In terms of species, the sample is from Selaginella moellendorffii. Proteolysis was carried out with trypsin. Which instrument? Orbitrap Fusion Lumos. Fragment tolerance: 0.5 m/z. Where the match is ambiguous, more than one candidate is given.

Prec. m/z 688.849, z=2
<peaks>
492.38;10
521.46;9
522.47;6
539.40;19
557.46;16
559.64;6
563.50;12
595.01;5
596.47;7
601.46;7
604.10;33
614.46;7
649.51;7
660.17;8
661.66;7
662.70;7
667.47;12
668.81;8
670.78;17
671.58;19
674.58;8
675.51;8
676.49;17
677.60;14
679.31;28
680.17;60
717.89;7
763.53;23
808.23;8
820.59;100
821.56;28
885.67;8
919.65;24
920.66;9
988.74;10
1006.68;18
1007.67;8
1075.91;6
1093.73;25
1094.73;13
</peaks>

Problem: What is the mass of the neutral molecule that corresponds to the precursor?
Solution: That works out to 1375.683 Da: (m/z − 1.00728) × 2.

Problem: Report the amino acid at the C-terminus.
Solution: K (lysine).

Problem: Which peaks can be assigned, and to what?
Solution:
m/z 492.38: y4
m/z 563.50: y5
m/z 763.53: y7
m/z 820.59: y8
m/z 919.65: y9
m/z 1006.68: y10
m/z 1093.73: y11
m/z 604.10: y12^2
m/z 557.46: b6
m/z 614.46: b7
m/z 885.67: b10
m/z 674.58: y6-H2O
m/z 988.74: y10-H2O
m/z 595.01: y12-H2O^2
m/z 596.47: b7-H2O
m/z 667.47: b8-H2O
m/z 680.17: parent-H2O^2
m/z 821.56: y8 M+1
m/z 920.66: y9 M+1
m/z 1007.67: y10 M+1
m/z 1094.73: y11 M+1

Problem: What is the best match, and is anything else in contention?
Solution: GILSSVGAEADETK (firm)

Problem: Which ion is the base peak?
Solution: For m/z 820.59, the assignment is y8: the last 8 residues (GAEADETK), charge 1+.